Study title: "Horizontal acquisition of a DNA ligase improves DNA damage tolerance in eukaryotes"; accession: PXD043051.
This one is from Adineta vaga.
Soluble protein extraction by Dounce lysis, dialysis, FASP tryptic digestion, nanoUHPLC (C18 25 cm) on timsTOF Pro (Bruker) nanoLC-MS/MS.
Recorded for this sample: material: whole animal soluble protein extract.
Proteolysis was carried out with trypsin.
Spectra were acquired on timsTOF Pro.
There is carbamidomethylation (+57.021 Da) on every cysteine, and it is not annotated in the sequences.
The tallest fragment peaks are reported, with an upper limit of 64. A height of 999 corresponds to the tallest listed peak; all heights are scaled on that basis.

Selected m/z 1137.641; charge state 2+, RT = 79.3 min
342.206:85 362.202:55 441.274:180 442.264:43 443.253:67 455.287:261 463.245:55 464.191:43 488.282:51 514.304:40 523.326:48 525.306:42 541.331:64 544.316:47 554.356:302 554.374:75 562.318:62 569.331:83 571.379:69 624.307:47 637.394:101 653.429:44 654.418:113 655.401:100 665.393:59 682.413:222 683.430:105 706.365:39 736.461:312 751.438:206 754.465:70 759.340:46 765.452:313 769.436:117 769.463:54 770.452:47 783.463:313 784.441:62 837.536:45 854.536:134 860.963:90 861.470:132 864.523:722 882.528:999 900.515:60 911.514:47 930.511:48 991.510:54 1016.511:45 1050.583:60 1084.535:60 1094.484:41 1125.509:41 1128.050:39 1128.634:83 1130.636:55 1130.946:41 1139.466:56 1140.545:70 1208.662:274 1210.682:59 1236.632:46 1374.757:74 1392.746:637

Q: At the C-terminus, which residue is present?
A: K = lysine.

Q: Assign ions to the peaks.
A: y4 (362.202), y5 (463.245), y6 (562.318), y9 (900.515), y13 (1208.662), y15 (1392.746), y18^2 (860.963), b3 (342.206), b4 (455.287), b5 (554.356), b6 (682.413), b7 (783.463), b8 (882.528), b14 (1374.757), b6-NH3 (665.393), b7-H2O (765.452), b8-H2O (864.523), a6 (654.418), a8 (854.536), precursor-H2O^2 (1128.634), internal LVQT (442.264), y18^2 13C (861.470)

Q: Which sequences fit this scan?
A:
1) LDILVQTVPSPPGGPLQVTASGK, 0.99

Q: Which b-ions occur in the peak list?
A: b3, b4, b5, b6, b7, b8 and b14.